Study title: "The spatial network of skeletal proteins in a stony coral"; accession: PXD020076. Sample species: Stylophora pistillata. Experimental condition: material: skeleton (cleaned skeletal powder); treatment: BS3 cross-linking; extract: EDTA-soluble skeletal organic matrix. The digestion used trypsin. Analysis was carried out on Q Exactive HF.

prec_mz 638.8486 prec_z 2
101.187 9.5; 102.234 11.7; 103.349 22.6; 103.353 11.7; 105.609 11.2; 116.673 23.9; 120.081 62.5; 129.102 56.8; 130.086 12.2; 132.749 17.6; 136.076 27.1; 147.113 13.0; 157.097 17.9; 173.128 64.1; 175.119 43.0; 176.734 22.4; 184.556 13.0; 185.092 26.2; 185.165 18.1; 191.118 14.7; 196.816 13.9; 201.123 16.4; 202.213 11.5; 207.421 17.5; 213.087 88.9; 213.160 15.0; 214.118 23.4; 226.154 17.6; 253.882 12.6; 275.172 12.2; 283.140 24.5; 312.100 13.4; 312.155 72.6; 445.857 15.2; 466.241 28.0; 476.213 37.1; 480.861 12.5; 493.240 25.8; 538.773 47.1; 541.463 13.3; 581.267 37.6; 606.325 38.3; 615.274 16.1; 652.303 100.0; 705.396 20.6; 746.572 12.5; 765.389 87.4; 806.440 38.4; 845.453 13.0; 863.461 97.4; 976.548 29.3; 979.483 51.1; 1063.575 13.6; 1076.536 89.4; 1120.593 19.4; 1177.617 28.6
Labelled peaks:
147.113 y1
275.172 y2
493.240 y3
606.325 y4
705.396 y5
806.440 y6
863.461 y7
976.548 y8
1063.575 y9
1120.593 y10
1177.617 y11
157.097 b2
214.118 b3
130.086 y1-NH3
476.213 y3-NH3
845.453 y7-H2O
283.140 b4-H2O
129.102 a2
Proposed peptide: VGGSLGTVIW[Dioxidation]QK
Probability: 90%
Calculated monoisotopic mass: 1275.6823 Da
Precursor mass error: +0.3 ppm
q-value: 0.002
Residues whose order the peaks leave open: none